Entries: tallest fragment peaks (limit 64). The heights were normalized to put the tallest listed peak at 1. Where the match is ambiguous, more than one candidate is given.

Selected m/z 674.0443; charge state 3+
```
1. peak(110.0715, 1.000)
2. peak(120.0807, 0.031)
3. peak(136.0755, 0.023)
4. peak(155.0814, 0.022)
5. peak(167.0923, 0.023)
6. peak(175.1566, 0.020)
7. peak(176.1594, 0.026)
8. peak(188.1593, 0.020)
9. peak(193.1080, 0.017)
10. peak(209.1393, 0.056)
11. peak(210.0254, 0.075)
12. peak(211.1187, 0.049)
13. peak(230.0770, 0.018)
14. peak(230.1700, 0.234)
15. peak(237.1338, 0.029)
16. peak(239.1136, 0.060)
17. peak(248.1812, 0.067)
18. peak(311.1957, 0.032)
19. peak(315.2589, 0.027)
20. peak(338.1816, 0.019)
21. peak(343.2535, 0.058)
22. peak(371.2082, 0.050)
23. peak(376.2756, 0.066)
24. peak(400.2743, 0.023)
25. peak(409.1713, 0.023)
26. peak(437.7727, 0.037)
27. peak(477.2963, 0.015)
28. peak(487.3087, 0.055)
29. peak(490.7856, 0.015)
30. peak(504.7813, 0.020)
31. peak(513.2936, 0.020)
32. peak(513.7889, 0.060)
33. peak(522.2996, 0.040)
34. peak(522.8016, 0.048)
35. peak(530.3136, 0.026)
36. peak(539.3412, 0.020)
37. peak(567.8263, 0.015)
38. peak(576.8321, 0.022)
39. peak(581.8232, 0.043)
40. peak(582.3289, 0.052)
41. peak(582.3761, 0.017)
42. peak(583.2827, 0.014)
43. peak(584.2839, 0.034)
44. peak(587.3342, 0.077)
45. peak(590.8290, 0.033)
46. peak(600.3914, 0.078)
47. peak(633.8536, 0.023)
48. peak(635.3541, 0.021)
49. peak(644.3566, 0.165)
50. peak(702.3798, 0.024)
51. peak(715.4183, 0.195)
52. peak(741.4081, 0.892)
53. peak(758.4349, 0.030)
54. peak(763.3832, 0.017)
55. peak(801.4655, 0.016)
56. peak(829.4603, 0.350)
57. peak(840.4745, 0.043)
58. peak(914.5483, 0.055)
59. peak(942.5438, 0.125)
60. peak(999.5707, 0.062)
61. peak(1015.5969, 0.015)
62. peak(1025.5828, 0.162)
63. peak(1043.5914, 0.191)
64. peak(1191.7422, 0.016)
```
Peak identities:
376.2756 → y1 +K[TMT6plex]
530.3136 → y3 +GN[Ammonia-loss]
587.3342 → y4 +G
644.3566 → y5 +G
741.4081 → y6 +P
371.2082 → y6^2+
840.4745 → y7 +V
343.2535 → b1 +[TMT6plex]-I
400.2743 → b2 +G
487.3087 → b3 +S
600.3914 → b4 +L
715.4183 → b5 +D
829.4603 → b6 +N
942.5438 → b7 +I
1043.5914 → b8 +T
590.8290 → b9^2+ +H
582.3761 → b4-H2O
1025.5828 → b8-H2O
581.8232 → b9-H2O^2+
315.2589 → a1
801.4655 → a6
914.5483 → a7
1015.5969 → a8
155.0814 → internal PG
209.1393 → internal HV-CO
211.1187 → internal TH-CO
230.0770 → internal DN
237.1338 → internal HV
239.1136 → internal TH
338.1816 → internal THV
110.0715 → imm(H)
230.1700 → cleaved tag
582.3289 → b9-H2O^2+ 13C
Peptide call: [TMT6plex]-IGSLDNITHVPGGGN[Ammonia-loss]K[TMT6plex] (confidence 75%); or other (confidence 25%)
Measured neutral mass: 2019.111 Da

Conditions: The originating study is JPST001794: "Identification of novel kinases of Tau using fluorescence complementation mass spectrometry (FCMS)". The biological source of the sample is Homo sapiens. Sample details: treatment: in vitro phosphorylation by ZAP70. Proteins were cut into peptides with trypsin.